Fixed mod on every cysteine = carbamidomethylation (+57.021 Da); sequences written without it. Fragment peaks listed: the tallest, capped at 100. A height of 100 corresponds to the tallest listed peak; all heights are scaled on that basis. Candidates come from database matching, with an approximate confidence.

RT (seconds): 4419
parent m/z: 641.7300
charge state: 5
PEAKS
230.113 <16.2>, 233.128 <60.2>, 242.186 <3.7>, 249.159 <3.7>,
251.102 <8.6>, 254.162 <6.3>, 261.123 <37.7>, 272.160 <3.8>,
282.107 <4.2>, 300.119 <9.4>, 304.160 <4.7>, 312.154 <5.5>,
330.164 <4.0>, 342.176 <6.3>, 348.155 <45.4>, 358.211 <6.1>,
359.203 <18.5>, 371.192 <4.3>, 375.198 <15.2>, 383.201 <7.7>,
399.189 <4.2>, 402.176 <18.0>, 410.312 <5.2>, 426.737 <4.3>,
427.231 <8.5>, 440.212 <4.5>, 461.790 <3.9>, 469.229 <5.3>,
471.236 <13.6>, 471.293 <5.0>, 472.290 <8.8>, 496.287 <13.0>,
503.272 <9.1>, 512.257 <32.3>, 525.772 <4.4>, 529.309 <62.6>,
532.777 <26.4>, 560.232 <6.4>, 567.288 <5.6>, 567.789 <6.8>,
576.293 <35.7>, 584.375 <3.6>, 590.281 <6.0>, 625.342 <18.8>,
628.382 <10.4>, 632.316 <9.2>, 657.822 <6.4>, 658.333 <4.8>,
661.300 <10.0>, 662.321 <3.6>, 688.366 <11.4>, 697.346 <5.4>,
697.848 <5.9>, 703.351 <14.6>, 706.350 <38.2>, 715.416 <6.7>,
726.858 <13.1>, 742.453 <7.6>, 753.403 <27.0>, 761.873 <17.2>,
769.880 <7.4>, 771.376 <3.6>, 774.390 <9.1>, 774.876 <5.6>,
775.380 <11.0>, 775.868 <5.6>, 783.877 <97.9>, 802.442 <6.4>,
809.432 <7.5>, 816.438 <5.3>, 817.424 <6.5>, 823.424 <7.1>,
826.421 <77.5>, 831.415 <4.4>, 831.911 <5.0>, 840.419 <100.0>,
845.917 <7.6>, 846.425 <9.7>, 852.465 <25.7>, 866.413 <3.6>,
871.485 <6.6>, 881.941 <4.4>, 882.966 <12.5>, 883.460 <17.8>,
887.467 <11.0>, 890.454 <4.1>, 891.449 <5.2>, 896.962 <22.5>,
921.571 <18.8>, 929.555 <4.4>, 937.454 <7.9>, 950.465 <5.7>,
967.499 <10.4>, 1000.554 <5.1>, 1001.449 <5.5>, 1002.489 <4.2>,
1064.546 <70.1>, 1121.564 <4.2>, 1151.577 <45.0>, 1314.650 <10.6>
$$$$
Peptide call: RPEIPTEQSREENLIPYSPDVQIHAER selected as M+1 - highly likely
Chemical formula: C138H219N41O47; Calculated mass: 3202.6007 Da; From protein: ER membrane protein complex subunit 1 (EMC1, Q8N766); Location: 882-908; Species: Homo sapiens; Observed mass: 3203.614 Da (M+1 peak); Order not shown by the fragments: R1-P2, P5-E7, Q8-E12, E26-R27
Peak labels: internal-PY-CO 233.13 | internal-YS 251.10 | b2 254.16 | internal-PY 261.12 | internal-SPD-H2O 282.11 | internal-SPD 300.12 | y2 304.16 | internal-PDV 312.15 | internal-PYS 348.16 | y3 375.20 | b3 383.20 | internal-SPDV 399.19 | y7 2+ 426.74 | internal-PDVQ 440.21 | y12 3+ 471.24 | b4 496.29 | y4 512.26 | y9 2+ 532.78 | internal-PYSPD 560.23 | y10-H2O 2+ 567.29 | y10-H2O 2+ 13C 567.79 | y10 2+ 576.29 | y5 625.34 | y11 2+ 657.82 | y12-H2O 2+ 697.35 | y12-H2O 2+ 13C 697.85 | y12 2+ 706.35 | b12 2+ 726.86 | y6 753.40 | b13-H2O 2+ 774.88 | b13-H2O 2+ 13C 775.38 | b13 2+ 783.88 | b7 823.42 | b14-H2O 2+ 831.42 | b14-NH3 2+ 831.91 | b14 2+ 840.42 | y7 852.47 | b15 2+ 896.96 | y8-NH3 950.47 | y8 967.50 | y9 1064.55 | y10 1151.58 | y11 1314.65

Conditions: Species of origin: Homo sapiens. Experimental condition: material: cultured cells; fraction: HILIC fraction 14. Enzyme: trypsin. Fragmentation technique: HCD.